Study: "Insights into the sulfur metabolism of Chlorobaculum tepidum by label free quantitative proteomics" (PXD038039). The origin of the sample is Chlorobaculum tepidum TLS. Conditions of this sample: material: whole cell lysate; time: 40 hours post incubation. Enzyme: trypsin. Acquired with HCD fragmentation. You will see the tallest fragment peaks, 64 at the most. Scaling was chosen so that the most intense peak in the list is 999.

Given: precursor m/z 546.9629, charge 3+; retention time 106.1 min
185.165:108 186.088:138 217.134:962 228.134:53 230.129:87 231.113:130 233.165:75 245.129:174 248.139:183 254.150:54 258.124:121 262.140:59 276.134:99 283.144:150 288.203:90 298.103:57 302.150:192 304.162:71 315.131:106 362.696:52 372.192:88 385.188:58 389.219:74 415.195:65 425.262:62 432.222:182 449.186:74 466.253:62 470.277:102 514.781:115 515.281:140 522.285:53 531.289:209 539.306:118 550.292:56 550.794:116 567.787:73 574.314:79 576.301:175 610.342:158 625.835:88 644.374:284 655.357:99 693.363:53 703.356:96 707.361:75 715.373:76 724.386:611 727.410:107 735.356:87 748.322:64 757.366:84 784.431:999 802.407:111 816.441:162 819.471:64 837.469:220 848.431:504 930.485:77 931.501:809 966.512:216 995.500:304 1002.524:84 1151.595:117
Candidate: QFIVGQEINANHLR, near certain
Chemical formula: C72H115N23O21
Mass error: +1.9 ppm
Cleavages seen: 10 of 13
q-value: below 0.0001
Protein match: ComA2 protein (comA2, Q8KCU2)
Organism: Chlorobaculum tepidum
Precursor neutral mass: 1637.867 Da
Ions assigned: {"y6": 724.386, "y7": 837.469, "y8": 966.512, "a2": 248.139, "y10^2+": 576.301, "y5": 610.342, "b2-18": 258.124, "y4": 539.306, "y10": 1151.595, "b7": 802.407, "internal GQE": 315.131, "b4-18": 470.277, "b2": 276.134, "b6-18": 655.357, "y2": 288.203, "y11^2+": 625.835, "b3-17": 372.192, "y6-17": 707.361, "b3": 389.219, "y10-17^2+": 567.787, "y3": 425.262, "y6^2+": 362.696}